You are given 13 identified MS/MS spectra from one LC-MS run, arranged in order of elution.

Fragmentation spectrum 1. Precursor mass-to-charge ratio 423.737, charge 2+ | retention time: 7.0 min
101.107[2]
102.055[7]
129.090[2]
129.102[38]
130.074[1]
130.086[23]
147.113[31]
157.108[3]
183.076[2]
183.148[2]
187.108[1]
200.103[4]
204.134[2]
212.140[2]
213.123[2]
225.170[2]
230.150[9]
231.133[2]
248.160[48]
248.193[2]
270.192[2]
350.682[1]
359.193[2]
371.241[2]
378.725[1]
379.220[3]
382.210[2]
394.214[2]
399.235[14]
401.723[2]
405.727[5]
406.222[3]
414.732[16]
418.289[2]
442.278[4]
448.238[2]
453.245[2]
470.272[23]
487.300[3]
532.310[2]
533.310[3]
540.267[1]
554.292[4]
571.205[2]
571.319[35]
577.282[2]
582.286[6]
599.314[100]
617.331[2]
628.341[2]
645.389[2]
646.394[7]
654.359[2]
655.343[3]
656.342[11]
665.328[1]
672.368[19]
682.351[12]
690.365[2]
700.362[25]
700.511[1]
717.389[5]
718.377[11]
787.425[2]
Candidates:
- RIEAETK [confident, 99%]
Peaks accounted for: 147.113 = y1, 248.160 = y2, 448.238 = y4, 577.282 = y5, 690.365 = y6, 270.192 = b2, 399.235 = b3, 470.272 = b4, 599.314 = b5, 700.362 = b6, 350.682 = b6++, 129.102 = y1-H2O, 130.086 = y1-NH3, 230.150 = y2-H2O, 231.133 = y2-NH3, 359.193 = y3-H2O, 382.210 = b3-NH3, 453.245 = b4-NH3, 582.286 = b5-NH3, 682.351 = b6-H2O, 371.241 = a3, 442.278 = a4, 571.319 = a5, 672.368 = a6, 414.732 = precursor-H2O++, 101.107 = K immonium, 102.055 = E immonium

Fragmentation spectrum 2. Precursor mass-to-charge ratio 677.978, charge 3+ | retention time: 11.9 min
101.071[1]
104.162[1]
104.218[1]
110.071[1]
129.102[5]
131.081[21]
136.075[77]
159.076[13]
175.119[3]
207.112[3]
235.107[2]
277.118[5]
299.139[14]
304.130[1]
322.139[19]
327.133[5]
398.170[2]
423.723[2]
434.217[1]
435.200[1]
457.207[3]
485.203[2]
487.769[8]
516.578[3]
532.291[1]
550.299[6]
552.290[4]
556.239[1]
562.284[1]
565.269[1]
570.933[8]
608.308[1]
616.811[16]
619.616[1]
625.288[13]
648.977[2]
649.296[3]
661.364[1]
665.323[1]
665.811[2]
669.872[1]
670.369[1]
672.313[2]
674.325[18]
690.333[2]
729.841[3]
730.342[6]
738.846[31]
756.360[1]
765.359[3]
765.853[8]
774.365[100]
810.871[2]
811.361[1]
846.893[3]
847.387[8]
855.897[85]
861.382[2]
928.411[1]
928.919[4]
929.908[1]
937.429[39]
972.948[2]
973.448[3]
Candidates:
- SAYYAEDEEKRQQMAGR [confident, 99%]
Peaks accounted for: 175.119 = y1, 434.217 = y4, 690.333 = y6, 423.723 = y7++, 487.769 = y8++, 552.290 = y9++, 616.811 = y10++, 674.325 = y11++, 738.846 = y12++, 774.365 = y13++, 855.897 = y14++, 570.933 = y14+++, 937.429 = y15++, 625.288 = y15+++, 972.948 = y16++, 159.076 = b2, 322.139 = b3, 485.203 = b4, 556.239 = b5, 665.323 = y11-H2O++, 665.811 = y11-NH3++, 729.841 = y12-H2O++, 765.359 = y13-H2O++, 765.853 = y13-NH3++, 846.893 = y14-H2O++, 847.387 = y14-NH3++, 928.919 = y15-NH3++, 304.130 = b3-H2O, 131.081 = a2, 457.207 = a4, 207.112 = internal AY-CO, 235.107 = internal AY, 299.139 = internal YY-CO, 327.133 = internal YY, 398.170 = internal AYY, 101.071 = Q immonium, 136.075 = Y immonium, 730.342 = y12-H2O++ 13C, 973.448 = y16++ 13C

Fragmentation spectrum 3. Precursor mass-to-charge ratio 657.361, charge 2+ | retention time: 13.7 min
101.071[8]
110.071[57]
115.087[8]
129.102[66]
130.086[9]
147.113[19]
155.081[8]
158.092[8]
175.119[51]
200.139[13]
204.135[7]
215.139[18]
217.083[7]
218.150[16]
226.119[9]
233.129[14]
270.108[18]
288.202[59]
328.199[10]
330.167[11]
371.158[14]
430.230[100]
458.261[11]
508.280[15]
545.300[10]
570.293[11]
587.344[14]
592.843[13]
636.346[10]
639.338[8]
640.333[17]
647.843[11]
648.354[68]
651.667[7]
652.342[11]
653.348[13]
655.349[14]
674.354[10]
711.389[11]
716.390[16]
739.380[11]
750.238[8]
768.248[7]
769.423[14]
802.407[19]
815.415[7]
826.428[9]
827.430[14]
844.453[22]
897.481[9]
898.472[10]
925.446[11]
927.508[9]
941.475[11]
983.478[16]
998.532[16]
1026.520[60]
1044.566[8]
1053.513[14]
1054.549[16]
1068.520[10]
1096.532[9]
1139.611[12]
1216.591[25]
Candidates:
- EILRQEQEIR [confident, 99%]
Peaks accounted for: 175.119 = y1, 288.202 = y2, 545.300 = y4, 674.354 = y5, 802.407 = y6, 592.843 = y9++, 769.423 = b6, 897.481 = b7, 1026.520 = b8, 1139.611 = b9, 158.092 = y1-NH3, 941.475 = y7-NH3, 1054.549 = y8-NH3, 215.139 = a2, 998.532 = a8, 648.354 = precursor-H2O++, 101.071 = Q immonium

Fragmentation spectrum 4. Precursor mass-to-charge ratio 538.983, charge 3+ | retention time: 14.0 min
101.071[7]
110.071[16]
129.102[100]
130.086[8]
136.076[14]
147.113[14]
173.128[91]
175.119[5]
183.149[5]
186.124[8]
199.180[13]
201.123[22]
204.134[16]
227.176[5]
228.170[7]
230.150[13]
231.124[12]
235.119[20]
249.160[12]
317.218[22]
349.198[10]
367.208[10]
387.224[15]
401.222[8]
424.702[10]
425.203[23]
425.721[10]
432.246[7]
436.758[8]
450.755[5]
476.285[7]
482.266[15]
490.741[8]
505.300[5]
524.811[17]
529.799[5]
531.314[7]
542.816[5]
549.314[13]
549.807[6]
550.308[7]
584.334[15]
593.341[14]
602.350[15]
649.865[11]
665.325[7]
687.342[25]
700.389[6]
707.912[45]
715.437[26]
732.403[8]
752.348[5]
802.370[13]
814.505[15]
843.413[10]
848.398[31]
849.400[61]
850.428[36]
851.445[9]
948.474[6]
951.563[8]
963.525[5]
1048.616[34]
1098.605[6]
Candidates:
- TVTKHPHVLAVDLGK [confident, 99%]
Peaks accounted for: 147.113 = y1, 204.134 = y2, 317.218 = y3, 432.246 = y4, 531.314 = y5, 602.350 = y6, 715.437 = y7, 814.505 = y8, 951.563 = y9, 476.285 = y9++, 1048.616 = y10, 524.811 = y10++, 593.341 = y11++, 707.912 = y13++, 505.300 = y14+++, 201.123 = b2, 401.222 = b7++, 450.755 = b8++, 542.816 = b10++, 649.865 = b12++, 129.102 = y1-H2O, 130.086 = y1-NH3, 186.124 = y2-H2O, 584.334 = y6-H2O, 549.314 = b5-H2O, 173.128 = a2, 230.150 = internal TK, 235.119 = internal HP, 349.198 = internal TKH-H2O, 367.208 = internal TKH, 110.071 = H immonium

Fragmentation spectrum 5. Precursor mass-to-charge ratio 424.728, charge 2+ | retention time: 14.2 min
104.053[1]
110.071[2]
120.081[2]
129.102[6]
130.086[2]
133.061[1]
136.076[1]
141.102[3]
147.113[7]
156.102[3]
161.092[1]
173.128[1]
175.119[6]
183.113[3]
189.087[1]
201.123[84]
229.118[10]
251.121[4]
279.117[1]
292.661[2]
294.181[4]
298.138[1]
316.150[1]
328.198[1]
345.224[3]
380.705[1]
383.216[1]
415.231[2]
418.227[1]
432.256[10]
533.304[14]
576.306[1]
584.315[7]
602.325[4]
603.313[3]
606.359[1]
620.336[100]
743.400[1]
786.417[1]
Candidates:
- DISTSGIR [confident, 99%]
Peaks accounted for: 175.119 = y1, 345.224 = y3, 432.256 = y4, 533.304 = y5, 620.336 = y6, 229.118 = b2, 316.150 = b3, 328.198 = y3-NH3, 415.231 = y4-NH3, 602.325 = y6-H2O, 603.313 = y6-NH3, 298.138 = b3-H2O, 201.123 = a2, 161.092 = internal ST-CO, 189.087 = internal ST

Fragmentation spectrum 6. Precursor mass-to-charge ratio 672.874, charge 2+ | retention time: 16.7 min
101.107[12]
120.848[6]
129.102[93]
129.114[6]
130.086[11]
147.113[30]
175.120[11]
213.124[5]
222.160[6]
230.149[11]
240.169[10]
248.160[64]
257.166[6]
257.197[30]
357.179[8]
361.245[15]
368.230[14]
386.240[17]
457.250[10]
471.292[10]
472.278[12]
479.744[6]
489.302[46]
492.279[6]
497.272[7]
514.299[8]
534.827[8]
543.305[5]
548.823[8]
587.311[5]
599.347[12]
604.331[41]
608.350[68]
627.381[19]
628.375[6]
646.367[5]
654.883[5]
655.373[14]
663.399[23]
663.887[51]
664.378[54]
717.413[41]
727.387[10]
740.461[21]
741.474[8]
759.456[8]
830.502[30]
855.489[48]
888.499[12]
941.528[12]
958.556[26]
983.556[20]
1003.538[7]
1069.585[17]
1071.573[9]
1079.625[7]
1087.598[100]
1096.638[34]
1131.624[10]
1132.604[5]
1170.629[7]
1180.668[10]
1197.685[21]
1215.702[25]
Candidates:
- GRKDEAMAVLVR [probable, 90%]
Peaks accounted for: 175.120 = y1, 759.456 = y7, 888.499 = y8, 1003.538 = y9, 1131.624 = y10, 457.250 = b4, 479.744 = b9++, 1071.573 = b10, 1170.629 = b11, 257.166 = y2-NH3, 101.107 = K immonium, 129.114 = R immonium
Probable second peptide in the scan: KKEQLIDQLTK, charge 2, m/z 672.40; its peaks: 147.113 = y1, 248.160 = y2, 257.197 = b2, 361.245 = y3, 386.240 = b3, 489.302 = y4, 514.299 = b4, 604.331 = y5, 627.381 = b5, 717.413 = y6, 830.502 = y7, 958.556 = y8, 983.556 = b8, 1087.598 = y9, 1096.638 = b9, 1197.685 = b10, 1215.702 = y10

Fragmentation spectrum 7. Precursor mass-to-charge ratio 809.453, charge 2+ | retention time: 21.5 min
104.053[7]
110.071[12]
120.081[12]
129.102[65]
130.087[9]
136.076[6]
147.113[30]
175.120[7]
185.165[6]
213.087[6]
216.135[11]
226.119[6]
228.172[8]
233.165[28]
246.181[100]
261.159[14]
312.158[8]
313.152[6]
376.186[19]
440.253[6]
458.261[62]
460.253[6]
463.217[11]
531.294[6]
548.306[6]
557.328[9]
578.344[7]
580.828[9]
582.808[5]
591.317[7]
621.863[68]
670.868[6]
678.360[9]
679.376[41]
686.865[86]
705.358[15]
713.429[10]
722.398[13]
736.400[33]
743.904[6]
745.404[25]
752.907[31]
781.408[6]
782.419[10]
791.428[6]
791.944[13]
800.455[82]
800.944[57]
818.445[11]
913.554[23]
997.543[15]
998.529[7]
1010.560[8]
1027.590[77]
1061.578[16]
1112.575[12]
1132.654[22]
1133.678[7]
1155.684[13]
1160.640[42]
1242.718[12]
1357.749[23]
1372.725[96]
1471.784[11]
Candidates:
- LFDSKNLSRVPDVK [confident, 99%]
Peaks accounted for: 147.113 = y1, 246.181 = y2, 458.261 = y4, 557.328 = y5, 713.429 = y6, 800.455 = y7, 913.554 = y8, 1027.590 = y9, 1155.684 = y10, 578.344 = y10++, 1242.718 = y11, 621.863 = y11++, 1357.749 = y12, 679.376 = y12++, 752.907 = y13++, 261.159 = b2, 376.186 = b3, 463.217 = b4, 591.317 = b5, 705.358 = b6, 818.445 = b7, 1061.578 = b9, 531.294 = b9++, 1160.640 = b10, 580.828 = b10++, 1372.725 = b12, 686.865 = b12++, 1471.784 = b13, 736.400 = b13++, 129.102 = y1-H2O, 130.087 = y1-NH3, 228.172 = y2-H2O, 440.253 = y4-H2O, 1010.560 = y9-NH3, 670.868 = y12-NH3++, 743.904 = y13-H2O++, 678.360 = b12-NH3++, 233.165 = a2, 1132.654 = a10, 800.944 = precursor-NH3++, 213.087 = internal PD, 216.135 = internal SK, 312.158 = internal VPD, 120.081 = F immonium

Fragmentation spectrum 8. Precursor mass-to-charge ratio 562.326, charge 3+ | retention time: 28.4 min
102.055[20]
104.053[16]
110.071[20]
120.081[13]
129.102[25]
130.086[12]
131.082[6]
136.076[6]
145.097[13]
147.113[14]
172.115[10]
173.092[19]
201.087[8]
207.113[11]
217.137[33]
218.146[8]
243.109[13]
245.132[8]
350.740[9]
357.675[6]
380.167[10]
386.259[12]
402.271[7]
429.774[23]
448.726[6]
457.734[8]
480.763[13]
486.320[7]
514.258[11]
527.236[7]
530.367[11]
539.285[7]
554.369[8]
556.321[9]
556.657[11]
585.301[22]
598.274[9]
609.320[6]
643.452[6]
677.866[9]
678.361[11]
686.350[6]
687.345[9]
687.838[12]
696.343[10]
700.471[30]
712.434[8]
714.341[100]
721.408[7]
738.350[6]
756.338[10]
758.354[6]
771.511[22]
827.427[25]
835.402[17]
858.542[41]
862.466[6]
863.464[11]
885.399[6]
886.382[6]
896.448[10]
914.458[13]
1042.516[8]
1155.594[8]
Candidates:
- EREVAEISAGLKALAK [confident, 99%]
Peaks accounted for: 147.113 = y1, 402.271 = y4, 530.367 = y5, 643.452 = y6, 700.471 = y7, 350.740 = y7++, 771.511 = y8, 386.259 = y8++, 858.542 = y9, 429.774 = y9++, 486.320 = y10++, 514.258 = b4, 585.301 = b5, 714.341 = b6, 357.675 = b6++, 827.427 = b7, 914.458 = b8, 457.734 = b8++, 1042.516 = b10, 1155.594 = b11, 677.866 = b13++, 129.102 = y1-H2O, 130.086 = y1-NH3, 896.448 = b8-H2O, 448.726 = b8-H2O++, 102.055 = a1, 686.350 = a6, 556.321 = precursor-H2O+++, 173.092 = internal AE-CO, 201.087 = internal AE, 556.657 = precursor-H2O+++ 13C
Probable second peptide in the scan: MLSFFEKHPVSSPMTAEEGTAFHHS, charge 5, m/z 561.66; its peaks: 243.109 = y2, 245.132 = b2, 380.167 = y3, 527.236 = y4, 598.274 = y5, 756.338 = y7

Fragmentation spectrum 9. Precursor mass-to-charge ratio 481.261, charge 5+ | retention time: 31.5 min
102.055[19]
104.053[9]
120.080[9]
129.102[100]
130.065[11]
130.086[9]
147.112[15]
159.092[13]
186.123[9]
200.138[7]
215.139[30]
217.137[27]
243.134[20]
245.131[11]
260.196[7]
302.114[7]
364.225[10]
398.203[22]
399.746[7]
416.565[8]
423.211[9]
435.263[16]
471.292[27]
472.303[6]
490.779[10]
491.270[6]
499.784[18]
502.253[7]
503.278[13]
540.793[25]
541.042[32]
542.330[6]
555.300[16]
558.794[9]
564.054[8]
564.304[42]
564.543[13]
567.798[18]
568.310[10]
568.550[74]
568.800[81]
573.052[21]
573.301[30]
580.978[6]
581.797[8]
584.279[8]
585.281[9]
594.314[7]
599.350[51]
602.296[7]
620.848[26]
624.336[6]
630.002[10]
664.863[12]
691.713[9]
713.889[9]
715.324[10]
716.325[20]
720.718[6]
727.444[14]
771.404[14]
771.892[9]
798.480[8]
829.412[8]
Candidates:
- IESGKFAKDWLEEAAKGAPNLK [confident, 99%]
Peaks accounted for: 147.112 = y1, 260.196 = y2, 471.292 = y4, 542.330 = y5, 599.350 = y6, 727.444 = y7, 364.225 = y7++, 798.480 = y8, 399.746 = y8++, 435.263 = y9++, 499.784 = y10++, 564.304 = y11++, 620.848 = y12++, 713.889 = y13++, 771.404 = y14++, 580.978 = y16+++, 630.002 = y17+++, 691.713 = y19+++, 720.718 = y20+++, 243.134 = b2, 581.797 = b10++, 129.102 = y1-H2O, 130.086 = y1-NH3, 490.779 = y10-H2O++, 491.270 = y10-NH3++, 555.300 = y11-H2O++, 829.412 = b15-H2O++, 215.139 = a2, 102.055 = E immonium, 120.080 = F immonium, 159.092 = W immonium

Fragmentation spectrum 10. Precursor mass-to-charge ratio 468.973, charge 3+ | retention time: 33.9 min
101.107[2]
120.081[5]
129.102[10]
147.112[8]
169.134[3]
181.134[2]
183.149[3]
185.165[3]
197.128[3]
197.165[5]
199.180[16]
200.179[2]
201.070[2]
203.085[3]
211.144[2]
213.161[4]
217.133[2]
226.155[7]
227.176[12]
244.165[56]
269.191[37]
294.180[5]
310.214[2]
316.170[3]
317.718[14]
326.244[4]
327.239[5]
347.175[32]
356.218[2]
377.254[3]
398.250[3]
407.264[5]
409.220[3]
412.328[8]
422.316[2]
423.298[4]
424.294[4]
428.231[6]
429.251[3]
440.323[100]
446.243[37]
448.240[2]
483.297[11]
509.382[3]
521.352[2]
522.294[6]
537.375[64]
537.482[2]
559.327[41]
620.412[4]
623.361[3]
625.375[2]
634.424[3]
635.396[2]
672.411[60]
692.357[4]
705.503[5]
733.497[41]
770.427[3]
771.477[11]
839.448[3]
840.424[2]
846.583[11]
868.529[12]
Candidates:
- KVVIPPVLIVCPK [confident, 99%]
Peaks accounted for: 147.112 = y1, 244.165 = y2, 347.175 = y3, 446.243 = y4, 559.327 = y5, 672.411 = y6, 771.477 = y7, 868.529 = y8, 483.297 = y9++, 327.239 = b3, 440.323 = b4, 537.375 = b5, 269.191 = b5++, 634.424 = b6, 317.718 = b6++, 733.497 = b7, 846.583 = b8, 129.102 = y1-H2O, 226.155 = y2-H2O, 428.231 = y4-H2O, 211.144 = b2-NH3, 310.214 = b3-NH3, 422.316 = b4-H2O, 423.298 = b4-NH3, 521.352 = b10-NH3++, 101.107 = a1, 412.328 = a4, 509.382 = a5, 705.503 = a7, 169.134 = internal PV-CO, 185.165 = internal VI-CO, 197.128 = internal PV, 199.180 = internal LI-CO, 201.070 = internal CP, 203.085 = internal VC, 213.161 = internal VI, 227.176 = internal LI, 294.180 = internal PPV, 316.170 = internal IVC, 326.244 = internal VLI, 407.264 = internal VIPP, 429.251 = internal LIVC, 625.375 = internal PVLIVC

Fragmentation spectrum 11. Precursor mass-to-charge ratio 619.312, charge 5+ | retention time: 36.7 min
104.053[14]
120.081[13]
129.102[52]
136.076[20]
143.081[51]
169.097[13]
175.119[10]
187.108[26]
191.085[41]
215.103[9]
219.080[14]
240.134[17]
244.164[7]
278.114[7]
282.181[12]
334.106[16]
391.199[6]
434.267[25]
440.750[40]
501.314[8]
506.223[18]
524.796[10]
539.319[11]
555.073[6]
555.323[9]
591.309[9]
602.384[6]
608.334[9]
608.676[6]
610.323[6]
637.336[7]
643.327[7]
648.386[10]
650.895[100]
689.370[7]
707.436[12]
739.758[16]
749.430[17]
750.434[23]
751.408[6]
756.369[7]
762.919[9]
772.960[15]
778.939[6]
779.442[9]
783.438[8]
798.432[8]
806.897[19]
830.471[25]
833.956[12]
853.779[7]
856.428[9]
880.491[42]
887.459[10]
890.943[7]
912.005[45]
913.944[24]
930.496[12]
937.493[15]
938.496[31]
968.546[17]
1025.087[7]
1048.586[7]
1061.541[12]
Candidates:
- SMDVTGYSTKIAGEVKDFDPAPYFKTPK [probable, 90%]
Peaks accounted for: 244.164 = y2, 783.438 = y6, 880.491 = y7, 440.750 = y7++, 1048.586 = y9, 524.796 = y9++, 637.336 = y17+++, 751.408 = y20+++, 853.779 = y23+++, 887.459 = y24+++, 219.080 = b2, 334.106 = b3, 129.102 = y1-H2O, 191.085 = a2, 391.199 = internal KDF, 506.223 = internal KDFD, 104.053 = M immonium, 120.081 = F immonium, 136.076 = Y immonium

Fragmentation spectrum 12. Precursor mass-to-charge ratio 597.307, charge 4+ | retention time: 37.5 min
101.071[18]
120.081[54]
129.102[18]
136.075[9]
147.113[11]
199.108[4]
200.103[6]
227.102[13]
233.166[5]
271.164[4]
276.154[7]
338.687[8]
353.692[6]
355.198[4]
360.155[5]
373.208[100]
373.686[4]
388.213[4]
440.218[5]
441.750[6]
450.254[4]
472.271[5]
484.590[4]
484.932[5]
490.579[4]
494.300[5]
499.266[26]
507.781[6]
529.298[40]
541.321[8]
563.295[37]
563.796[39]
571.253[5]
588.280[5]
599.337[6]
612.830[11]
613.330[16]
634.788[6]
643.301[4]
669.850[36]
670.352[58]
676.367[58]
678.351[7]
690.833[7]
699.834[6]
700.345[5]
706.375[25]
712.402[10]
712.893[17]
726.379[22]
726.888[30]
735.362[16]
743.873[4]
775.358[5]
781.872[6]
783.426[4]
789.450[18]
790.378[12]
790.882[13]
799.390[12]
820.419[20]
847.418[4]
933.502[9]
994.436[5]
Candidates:
- QAKEMGFSDKYLAQIFGVPEK [confident, 99%]
Peaks accounted for: 147.113 = y1, 276.154 = y2, 373.208 = y3, 472.271 = y4, 529.298 = y5, 676.367 = y6, 338.687 = y6++, 789.450 = y7, 200.103 = b2, 588.280 = b5, 994.436 = b9, 643.301 = b11++, 699.834 = b12++, 735.362 = b13++, 490.579 = b13+++, 799.390 = b14++, 129.102 = y1-H2O, 355.198 = y3-H2O, 450.254 = y8-H2O++, 440.218 = b4-NH3, 571.253 = b5-NH3, 775.358 = b7-NH3, 634.788 = b11-NH3++, 690.833 = b12-H2O++, 790.378 = b14-H2O++, 790.882 = b14-NH3++, 847.418 = b15-NH3++, 101.071 = a1, 199.108 = internal PE-CO, 227.102 = internal PE, 120.081 = F immonium, 136.075 = Y immonium
Probable second peptide in the scan: RRLDIPMDQVNLLNPDFLSK, charge 4, m/z 596.83; its peaks: 494.300 = y4, 541.321 = b4, 706.375 = y6, 820.419 = y7, 933.502 = y8

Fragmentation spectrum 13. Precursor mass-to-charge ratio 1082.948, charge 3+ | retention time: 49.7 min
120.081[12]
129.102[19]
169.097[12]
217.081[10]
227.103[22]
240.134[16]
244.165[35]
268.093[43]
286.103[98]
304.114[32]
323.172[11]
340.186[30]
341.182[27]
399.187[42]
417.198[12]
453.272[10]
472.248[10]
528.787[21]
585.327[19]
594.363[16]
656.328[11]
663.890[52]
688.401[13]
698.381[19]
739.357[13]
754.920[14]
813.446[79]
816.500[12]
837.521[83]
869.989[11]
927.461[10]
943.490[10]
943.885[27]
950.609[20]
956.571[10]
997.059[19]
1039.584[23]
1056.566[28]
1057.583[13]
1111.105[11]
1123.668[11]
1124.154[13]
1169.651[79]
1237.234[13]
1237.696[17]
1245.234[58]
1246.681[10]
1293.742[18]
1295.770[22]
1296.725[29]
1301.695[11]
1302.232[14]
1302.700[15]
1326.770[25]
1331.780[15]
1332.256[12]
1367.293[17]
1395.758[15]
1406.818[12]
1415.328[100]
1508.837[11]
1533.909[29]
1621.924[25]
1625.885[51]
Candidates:
- SLRSQLEELLPELLPSDPTQAIKGTELIR [probable, 90%]
Peaks accounted for: 688.401 = y6, 816.500 = y7, 1326.770 = y12, 663.890 = y12++, 1625.885 = y15, 813.446 = y15++, 869.989 = y16++, 1039.584 = y19++, 943.490 = b8, 472.248 = b8++, 1056.566 = b9, 528.787 = b9++, 1169.651 = b10, 585.327 = b10++, 1395.758 = b12, 698.381 = b12++, 1508.837 = b13, 754.920 = b13++, 1621.924 = b14, 340.186 = internal LPE, 453.272 = internal ELLP

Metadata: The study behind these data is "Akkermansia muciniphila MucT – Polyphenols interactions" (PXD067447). Sample: Akkermansia muciniphila ATCC BAA-835. The sample: strain: MucT (ATCC BAA-835); material: cells; medium: basal medium; treatment: vehicle control; time: 21 h. Proteolytic enzyme: trypsin. Instrument and fragmentation method: Orbitrap Exploris 480, HCD.